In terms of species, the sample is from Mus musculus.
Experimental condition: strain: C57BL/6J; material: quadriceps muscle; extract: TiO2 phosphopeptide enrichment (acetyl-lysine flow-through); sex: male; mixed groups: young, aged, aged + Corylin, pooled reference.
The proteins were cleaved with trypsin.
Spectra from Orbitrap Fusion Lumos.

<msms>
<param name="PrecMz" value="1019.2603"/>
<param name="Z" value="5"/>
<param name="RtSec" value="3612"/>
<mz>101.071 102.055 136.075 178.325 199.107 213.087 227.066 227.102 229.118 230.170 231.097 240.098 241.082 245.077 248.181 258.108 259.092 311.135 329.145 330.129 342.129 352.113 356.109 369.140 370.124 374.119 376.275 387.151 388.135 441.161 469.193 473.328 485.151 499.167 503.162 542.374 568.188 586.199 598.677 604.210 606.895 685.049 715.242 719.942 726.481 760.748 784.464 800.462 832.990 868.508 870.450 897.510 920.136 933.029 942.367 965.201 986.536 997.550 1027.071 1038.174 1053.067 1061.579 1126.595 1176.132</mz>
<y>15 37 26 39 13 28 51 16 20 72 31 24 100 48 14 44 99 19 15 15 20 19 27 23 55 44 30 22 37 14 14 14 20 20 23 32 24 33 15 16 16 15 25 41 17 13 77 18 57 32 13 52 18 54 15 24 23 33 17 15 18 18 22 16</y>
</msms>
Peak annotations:
101.071	immonium Q
102.055	immonium E
136.075	immonium Y
230.170	tag ion
311.135	internal-EAQ-H2O
329.145	internal-EAQ
330.129	internal-EEA
356.109	internal-DEE-H2O
369.140	internal-EEQ-H2O
370.124	internal-EEE-H2O
374.119	internal-DEE
376.275	y1
387.151	internal-EEQ
388.135	internal-EEE
473.328	y2
542.374	y5²⁺
606.895	y6²⁺
719.942	y8²⁺
726.481	y4
784.464	y9²⁺
832.990	y10²⁺
868.508	y11²⁺
933.029	y12²⁺
997.550	y13²⁺
1053.067	y14-NH3²⁺
1061.579	y14²⁺
Match: [Acetyl]-MSDEETEQVEEQYEEEEEAQEEEVQEEAPEPEEK[TMT6plex]PRPK[TMT6plex] - 0.90
Mass error: -1.3 ppm | Bonds covered: 12 of 37 | From protein: Isoform B1e16 of Troponin T, fast skeletal muscle (Tnnt3, Q9QZ47-7) | Protein positions: 1-38 | Protein's organism: Mus musculus | Precursor neutral mass: 5091.265 Da | Order taken from the database: M1-V24, P31-E32, P35-R36